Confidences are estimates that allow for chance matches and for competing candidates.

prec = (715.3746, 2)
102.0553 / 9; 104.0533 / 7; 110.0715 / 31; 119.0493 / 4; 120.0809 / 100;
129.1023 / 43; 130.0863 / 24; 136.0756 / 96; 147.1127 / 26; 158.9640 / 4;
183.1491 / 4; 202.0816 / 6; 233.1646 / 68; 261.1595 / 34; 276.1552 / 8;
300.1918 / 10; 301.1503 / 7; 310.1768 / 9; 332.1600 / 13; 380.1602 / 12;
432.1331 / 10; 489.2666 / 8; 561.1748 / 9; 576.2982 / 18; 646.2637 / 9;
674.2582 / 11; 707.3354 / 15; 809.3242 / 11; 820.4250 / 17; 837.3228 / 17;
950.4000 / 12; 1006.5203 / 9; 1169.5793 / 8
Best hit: LFYSVLMSNVEK - confident
Modified residues: none; Chemical formula: C66H104N14O19S; Calculated mass: 1428.7323 Da; Precursor error: +1.6 ppm; Source protein: NADP-dependent malic enzyme (Me1, P13697); Position in protein: 85-96; Protein's organism: Rattus norvegicus; Neutral mass: 1428.735 Da; Order not fixed by the main ion series: L1-F2, S4-V5, N9-V10
Peak labels: 102.0553 E immonium; 104.0533 M immonium; 120.0809 F immonium; 129.1023 y1-H2O; 130.0863 y1-NH3; 136.0756 Y immonium; 147.1127 y1; 202.0816 internal-SN; 233.1646 a2; 261.1595 b2; 276.1552 y2; 300.1918 internal-SVL; 301.1503 internal-SNV; 489.2666 y4; 576.2982 y5; 707.3354 y6; 820.4250 y7; 1006.5203 y9; 1169.5793 y10

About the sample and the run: Source species: Rattus norvegicus. Sample details: method: nanoLC-MS/MS, data-dependent acquisition, label-free. Digestion was done with trypsin.